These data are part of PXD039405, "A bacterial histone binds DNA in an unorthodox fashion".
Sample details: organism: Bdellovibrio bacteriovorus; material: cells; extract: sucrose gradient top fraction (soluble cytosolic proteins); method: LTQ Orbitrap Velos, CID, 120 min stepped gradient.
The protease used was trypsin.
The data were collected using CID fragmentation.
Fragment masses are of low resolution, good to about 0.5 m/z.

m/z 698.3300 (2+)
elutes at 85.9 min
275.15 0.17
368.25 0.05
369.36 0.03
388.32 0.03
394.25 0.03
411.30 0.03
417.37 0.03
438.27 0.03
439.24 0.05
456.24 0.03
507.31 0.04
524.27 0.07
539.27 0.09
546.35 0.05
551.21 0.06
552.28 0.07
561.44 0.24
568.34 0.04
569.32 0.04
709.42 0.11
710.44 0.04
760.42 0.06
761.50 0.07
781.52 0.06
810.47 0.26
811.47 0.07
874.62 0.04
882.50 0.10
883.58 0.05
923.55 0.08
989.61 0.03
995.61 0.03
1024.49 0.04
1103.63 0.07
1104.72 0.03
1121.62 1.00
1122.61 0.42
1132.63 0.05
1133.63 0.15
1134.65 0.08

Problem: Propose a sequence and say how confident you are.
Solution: NC[+57.0215]PTLTYEIER
P(correct): 0.99

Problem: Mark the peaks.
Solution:
417.37 → y3
546.35 → y4
709.42 → y5
810.47 → y6
923.55 → y7
1024.49 → y8
1121.62 → y9
561.44 → y9++
275.15 → b2
1103.63 → y9-H2O
456.24 → b4-NH3
568.34 → b5-H2O
569.32 → b5-NH3
710.44 → y5 M+1
811.47 → y6 M+1
1104.72 → y9-H2O M+1
1122.61 → y9 M+1

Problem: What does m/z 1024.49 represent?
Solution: Assignment for m/z 1024.49: y8, i.e. the last 8 residues (TLTYEIER), charge 1+.

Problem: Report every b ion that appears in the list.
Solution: b2.

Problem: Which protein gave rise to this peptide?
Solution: Murein peptide amidase A (B9G79_10155, A0A1Z3N8U8, Bdellovibrio bacteriovorus), residues 182 to 192.

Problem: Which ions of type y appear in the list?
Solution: y3, y4, y5, y6, y7, y8 and y9.